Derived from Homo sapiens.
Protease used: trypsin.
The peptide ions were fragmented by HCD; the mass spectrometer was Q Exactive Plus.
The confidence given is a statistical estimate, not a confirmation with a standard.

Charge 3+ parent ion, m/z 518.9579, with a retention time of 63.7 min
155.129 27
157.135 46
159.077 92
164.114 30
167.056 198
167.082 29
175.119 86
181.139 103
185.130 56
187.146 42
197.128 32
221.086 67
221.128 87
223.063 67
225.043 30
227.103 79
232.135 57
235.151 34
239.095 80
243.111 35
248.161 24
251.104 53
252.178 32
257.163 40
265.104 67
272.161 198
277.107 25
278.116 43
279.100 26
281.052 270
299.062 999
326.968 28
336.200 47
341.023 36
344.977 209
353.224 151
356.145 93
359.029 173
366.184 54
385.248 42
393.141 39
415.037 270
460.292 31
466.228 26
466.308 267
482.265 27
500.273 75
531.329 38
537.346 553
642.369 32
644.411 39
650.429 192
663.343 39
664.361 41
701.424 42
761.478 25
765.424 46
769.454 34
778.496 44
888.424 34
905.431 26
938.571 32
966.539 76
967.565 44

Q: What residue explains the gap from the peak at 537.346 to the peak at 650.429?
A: The step is 113.083; leucine or isoleucine (L/I) has residue mass 113.084 and matches it.

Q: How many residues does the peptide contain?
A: Residue count: 14.

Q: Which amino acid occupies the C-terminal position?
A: That is arginine (R).

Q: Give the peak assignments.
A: {"y1": 181.139, "y2": 252.178, "y3": 353.224, "y4": 466.308, "y5": 537.346, "y6": 650.429, "y7": 778.496, "b2": 159.077, "b3": 272.161, "b4": 385.248, "b5": 500.273, "b6": 663.343, "b8": 905.431, "y1-NH3": 164.114, "y2-NH3": 235.151, "y3-NH3": 336.200, "b5-H2O": 482.265, "b8-NH3": 888.424, "internal DYN": 393.141}

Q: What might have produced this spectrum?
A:
- TGLIDYNQLALTAR[Label:13C(6)] | 99%

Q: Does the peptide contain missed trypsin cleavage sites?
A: Zero missed sites.

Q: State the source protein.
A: Serine hydroxymethyltransferase, mitochondrial (SHMT2, P34897), residues 201 to 214.